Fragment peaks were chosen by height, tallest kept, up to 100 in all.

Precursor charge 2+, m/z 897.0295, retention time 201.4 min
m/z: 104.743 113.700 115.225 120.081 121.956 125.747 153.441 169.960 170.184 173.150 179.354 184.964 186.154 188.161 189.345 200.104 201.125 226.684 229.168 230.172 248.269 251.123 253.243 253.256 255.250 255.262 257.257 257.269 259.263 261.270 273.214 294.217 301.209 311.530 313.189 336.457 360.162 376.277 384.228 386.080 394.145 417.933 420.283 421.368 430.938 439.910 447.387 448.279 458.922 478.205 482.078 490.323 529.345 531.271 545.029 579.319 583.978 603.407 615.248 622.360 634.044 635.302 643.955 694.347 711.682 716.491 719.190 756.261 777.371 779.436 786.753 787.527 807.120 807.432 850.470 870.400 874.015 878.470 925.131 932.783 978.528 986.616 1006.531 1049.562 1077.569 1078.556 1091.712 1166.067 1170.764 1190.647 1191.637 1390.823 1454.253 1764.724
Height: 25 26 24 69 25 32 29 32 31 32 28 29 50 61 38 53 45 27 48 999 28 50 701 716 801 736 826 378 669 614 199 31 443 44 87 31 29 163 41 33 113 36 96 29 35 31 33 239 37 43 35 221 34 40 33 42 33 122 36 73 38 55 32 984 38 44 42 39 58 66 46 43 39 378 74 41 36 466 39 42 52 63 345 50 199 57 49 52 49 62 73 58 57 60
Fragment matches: 120.081: imm. F | 230.172: whole tag | 273.214: a1+ | 301.209: b1+ | 313.189: internal-LAQ | 360.162: internal-MDL | 376.277: y1+ | 384.228: internal-LAQA | 394.145: internal-FMD | 420.283: a2+ | 448.279: b2+ | 490.323: y2+ | 579.319: b3+ | 603.407: y3+ | 694.347: b4+ | 716.491: y4+ | 779.436: a5+ | 787.527: y5+ | 807.432: b5+ | 850.470: a6+ | 878.470: b6+ | 978.528: a7+ | 986.616: y7+ | 1006.531: b7+ | 1077.569: b8+ | 1190.647: b9+
Likeliest peptide: (tmt)-AFMDLAQAILNK(tmt) (99%)
Mods: a TMT 6/10/11-plex tag on the N-terminus and a TMT 6/10/11-plex tag on K12
Formula: C76[13C]8H139N17[15N]2O21S
Calculated mass: 1792.0323 Da
Error: +6.8 ppm
Intensity explained: 42%
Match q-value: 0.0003
Protein: Ras-related protein Rab-10 (MGAL_10B063610, A0A8B6E2U8)
Residues: 162-173
Protein's organism: Mytilus galloprovincialis
Neutral mass: 1792.044 Da
Stretches of unproven order: none

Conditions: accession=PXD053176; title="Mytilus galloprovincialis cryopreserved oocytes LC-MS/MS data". In terms of species, the sample is from Mytilus galloprovincialis. Recorded for this sample: material: oocytes; multiplexed conditions: seawater control, DMSO 1.5 M, ethylene glycol 1.5 M, each cryoprotectant with flash freezing or monitored slow freezing; fraction: 8. Enzyme used for proteolysis: trypsin. The experiment used LTQ Orbitrap Elite as its mass spectrometer.